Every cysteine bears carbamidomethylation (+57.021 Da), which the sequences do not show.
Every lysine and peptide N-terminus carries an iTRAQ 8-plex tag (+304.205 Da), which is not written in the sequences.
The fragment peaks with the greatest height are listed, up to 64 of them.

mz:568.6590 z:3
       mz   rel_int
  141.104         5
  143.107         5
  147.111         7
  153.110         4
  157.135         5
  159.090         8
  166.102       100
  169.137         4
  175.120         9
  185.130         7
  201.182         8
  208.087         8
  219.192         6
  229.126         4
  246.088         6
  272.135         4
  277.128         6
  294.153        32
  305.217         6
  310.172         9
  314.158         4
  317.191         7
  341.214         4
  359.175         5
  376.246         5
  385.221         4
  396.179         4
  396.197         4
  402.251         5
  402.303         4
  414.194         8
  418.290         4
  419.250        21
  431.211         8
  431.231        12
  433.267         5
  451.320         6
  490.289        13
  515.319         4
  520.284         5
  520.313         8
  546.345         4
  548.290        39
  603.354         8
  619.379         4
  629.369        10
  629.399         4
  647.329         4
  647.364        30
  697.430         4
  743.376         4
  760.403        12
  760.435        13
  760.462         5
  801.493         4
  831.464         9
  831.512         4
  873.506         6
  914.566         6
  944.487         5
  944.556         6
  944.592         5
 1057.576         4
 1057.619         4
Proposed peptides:
#1 NEVIALMNLLNR (confidence 99%)
Calculated mass: 1702.9707 Da; Precursor error: -9.1 ppm; Share of listed intensity explained: 31%; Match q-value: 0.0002; Precursor neutral mass: 1702.955 Da
Assignments: y1 (175.120) | y2-NH3 (272.135) | internal-LMN (359.175) | y3-NH3 (385.221) | y3 (402.251) | b1 (419.250) | a2 (520.313) | b2 (548.290) | a3 (619.379) | y5 (629.369) | b3 (647.364) | y6-NH3 (743.376) | y6 (760.403) | b4 (760.462) | y7 (873.506) | b6 (944.556) | y9 (1057.619)

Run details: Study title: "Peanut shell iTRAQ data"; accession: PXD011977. Organism: Arachis hypogaea. The sample: run type: fraction series; material: shell; extract: high-pH reversed-phase peptide fraction; itraq channels: mixed treatment conditions. For digestion, trypsin was used. Data were collected on TripleTOF 5600.